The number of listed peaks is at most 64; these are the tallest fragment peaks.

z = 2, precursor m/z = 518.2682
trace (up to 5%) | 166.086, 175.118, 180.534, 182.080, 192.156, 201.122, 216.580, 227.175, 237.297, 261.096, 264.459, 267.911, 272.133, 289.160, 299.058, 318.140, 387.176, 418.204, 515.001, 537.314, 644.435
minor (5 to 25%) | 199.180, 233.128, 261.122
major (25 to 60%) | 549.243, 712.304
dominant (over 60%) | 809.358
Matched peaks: y1+ +R at 175.118; y2+ +N at 289.160; y3+ +E at 418.204; y4+ +M at 549.243; y5+ +Y at 712.304; y6+ +P at 809.358; b2+ +LL at 227.175; y2-NH3+ at 272.133; a2+ at 199.180; internal PY-CO at 233.128; internal PY at 261.122
Sequence: LLPYMENR [confident]
Formula: C46H74N12O13S | Matched intensity: 91% | Backbone bonds with an ion: 6 of 7 | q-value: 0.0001 | Cleavage: one end was not made by the enzyme | Residues whose order the peaks leave open: none

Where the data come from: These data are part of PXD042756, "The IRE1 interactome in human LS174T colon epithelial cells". The material is from Homo sapiens. Sample details: strain: LS174T; material: colon epithelial cell line. Digested with trypsin. The instrument in this experiment was Q Exactive. Where isotope peaks gave a fragment's charge, it was converted to its singly charged m/z.